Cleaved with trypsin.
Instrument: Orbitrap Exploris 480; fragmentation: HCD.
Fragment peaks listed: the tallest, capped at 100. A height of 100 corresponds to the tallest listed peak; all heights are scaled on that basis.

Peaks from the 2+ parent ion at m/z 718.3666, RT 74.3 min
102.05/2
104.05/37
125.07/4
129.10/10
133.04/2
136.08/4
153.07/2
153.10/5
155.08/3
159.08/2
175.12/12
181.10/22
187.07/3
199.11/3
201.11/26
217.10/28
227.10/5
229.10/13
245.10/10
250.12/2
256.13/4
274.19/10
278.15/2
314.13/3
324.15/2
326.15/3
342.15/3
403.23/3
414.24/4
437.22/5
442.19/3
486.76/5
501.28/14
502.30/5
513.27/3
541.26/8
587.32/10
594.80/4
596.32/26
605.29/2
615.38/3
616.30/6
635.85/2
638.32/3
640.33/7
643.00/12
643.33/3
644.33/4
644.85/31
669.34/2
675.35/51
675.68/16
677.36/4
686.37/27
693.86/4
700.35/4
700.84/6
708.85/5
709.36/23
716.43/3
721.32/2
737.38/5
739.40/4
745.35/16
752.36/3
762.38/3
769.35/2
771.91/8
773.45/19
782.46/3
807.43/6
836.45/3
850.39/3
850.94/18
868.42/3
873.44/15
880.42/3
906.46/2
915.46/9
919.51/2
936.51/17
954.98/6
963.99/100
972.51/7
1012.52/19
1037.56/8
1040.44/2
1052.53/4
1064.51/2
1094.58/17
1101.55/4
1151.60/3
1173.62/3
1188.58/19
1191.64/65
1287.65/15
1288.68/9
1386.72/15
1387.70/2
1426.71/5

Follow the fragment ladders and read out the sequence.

Precursor m/z 718.3666 at 2+ works out to 1434.719 Da neutral mass.

y series, read from the C-terminus, beginning at water plus a proton (19.018):
y1 175.12: +156.10 = R
y2 274.19: +99.07 = V
y3 403.23: +129.04 = E
y4 502.30: +99.07 = V
y5 615.38: +113.08 = L/I
y6 716.43: +101.05 = T
y7 773.45: +57.02 = G
y8 936.51: +163.06 = Y
y9 1037.56: +101.05 = T
y10 1094.58: +57.02 = G
y11 1191.64: +97.06 = P
y12 1288.68: +97.04 = P
Spacing between the final y ion and MH+: 147.05 = M(+15.99)

b ladder from the N-terminus, baseline proton = 1.007:
b2 245.10: +244.09 = a gap that fits M(+15.99) + P (order open)
b3 342.15: +97.05 = P

Spectrum assigned to M[+15.9949]PPGTYGTIVEVR (calc. 1434.718 Da). The masses do not tell L from I, so that choice is not read from the ladders.

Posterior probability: 99%
Peak identities:
immonium E 102.05
immonium M 104.05
immonium Y 136.08
y1 175.12
b2-CH4SO 181.10
a2 217.10
b2 245.10
internal-PGT 256.13
y2 274.19
b3-CH4SO 278.15
b3 342.15
y3 403.23
y4 502.30
y11-H2O²⁺ 587.32
y11²⁺ 596.32
y5 615.38
y12-H2O²⁺ 635.85
y12²⁺ 644.85
precursor-CH4SO²⁺ 686.37
precursor-H2O²⁺ 709.36
y6 716.43
y7 773.45
y8 936.51
y9 1037.56
y10 1094.58
y11-H2O 1173.62
y11 1191.64
y12 1288.68
Further peaks fit a co-eluting peptide: MPPESAGVVVSEVKEDSPAAR, charge 3, m/z 719.03; its peaks: b2 229.10, b3 326.15, y4 414.24, y5 501.28, y6 616.30, y7 745.35, b8 769.35, b9 868.42, y8 873.44, y9 972.51, y10 1101.55, y11 1188.58, y12 1287.65, y13 1386.72